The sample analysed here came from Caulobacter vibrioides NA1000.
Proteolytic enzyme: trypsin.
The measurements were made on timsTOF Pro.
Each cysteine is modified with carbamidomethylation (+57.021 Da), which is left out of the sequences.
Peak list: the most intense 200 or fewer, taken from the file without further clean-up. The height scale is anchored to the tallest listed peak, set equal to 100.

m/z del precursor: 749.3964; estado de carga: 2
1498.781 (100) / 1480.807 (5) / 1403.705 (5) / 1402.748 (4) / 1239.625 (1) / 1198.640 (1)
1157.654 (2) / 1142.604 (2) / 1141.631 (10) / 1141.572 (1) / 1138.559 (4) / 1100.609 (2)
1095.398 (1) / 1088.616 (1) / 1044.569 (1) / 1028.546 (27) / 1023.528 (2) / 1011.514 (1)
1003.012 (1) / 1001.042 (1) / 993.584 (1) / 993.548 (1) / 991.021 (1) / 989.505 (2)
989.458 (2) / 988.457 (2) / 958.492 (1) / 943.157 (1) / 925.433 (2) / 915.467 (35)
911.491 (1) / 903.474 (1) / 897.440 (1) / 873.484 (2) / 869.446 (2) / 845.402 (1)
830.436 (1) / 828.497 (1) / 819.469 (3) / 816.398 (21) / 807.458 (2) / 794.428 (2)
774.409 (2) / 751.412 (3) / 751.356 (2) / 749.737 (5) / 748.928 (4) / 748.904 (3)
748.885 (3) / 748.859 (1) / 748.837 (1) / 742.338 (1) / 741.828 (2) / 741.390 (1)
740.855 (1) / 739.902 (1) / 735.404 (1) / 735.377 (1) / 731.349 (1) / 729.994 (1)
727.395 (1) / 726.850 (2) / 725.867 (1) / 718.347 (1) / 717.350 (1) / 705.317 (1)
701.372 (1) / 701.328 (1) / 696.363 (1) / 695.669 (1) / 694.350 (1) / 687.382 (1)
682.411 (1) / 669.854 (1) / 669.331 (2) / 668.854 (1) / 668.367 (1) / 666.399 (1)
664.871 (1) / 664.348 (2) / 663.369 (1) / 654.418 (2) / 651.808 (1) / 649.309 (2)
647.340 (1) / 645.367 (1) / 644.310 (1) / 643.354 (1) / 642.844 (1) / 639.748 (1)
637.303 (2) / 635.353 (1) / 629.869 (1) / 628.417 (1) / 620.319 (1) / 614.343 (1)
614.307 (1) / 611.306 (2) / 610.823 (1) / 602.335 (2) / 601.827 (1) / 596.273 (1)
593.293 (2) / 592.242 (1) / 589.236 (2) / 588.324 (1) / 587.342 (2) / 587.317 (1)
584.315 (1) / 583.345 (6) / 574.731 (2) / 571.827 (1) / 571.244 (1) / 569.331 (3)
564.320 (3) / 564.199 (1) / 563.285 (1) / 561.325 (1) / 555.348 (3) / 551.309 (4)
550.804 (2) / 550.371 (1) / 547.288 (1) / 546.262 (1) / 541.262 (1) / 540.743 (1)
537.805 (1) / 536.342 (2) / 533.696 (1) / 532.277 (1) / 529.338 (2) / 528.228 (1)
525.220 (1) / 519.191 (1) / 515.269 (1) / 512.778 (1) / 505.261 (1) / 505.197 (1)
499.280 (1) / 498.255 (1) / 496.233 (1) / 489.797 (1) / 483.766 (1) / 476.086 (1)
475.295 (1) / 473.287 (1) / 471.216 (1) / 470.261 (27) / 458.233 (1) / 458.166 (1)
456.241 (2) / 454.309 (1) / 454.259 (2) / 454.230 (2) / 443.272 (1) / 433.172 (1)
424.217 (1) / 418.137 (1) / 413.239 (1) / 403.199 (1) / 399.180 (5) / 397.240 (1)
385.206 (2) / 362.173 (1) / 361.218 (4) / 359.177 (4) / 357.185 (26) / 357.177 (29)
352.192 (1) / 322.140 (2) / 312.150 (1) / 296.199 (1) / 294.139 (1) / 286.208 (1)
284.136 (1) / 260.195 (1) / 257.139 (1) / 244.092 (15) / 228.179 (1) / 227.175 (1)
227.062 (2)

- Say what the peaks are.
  {"473.287": "y4+", "587.317": "y5+ +N", "816.398": "y7+ +ND", "915.467": "y8+ +V", "458.233": "y8++", "1028.546": "y9+ +I", "1141.631": "y10+ +L", "244.092": "b2+ +DQ", "357.177": "b3+ +L", "470.261": "b4+ +L", "583.345": "b5+ +I", "682.411": "b6+ +V", "911.491": "b8+ +ND", "897.440": "y8-H2O+", "1011.514": "y9-NH3+", "227.062": "b2-NH3+", "555.348": "a5+", "654.418": "a6+", "458.166": "NDNN internal"}

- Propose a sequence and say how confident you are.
  DQLLIVNDNNLAR - 0.90
Probably co-isolated: VNQLTDAEVLQIR/2 at m/z 749.91, with y5+ 628.417, y7+ 828.497, y9+ 1044.569, y10+ 1157.654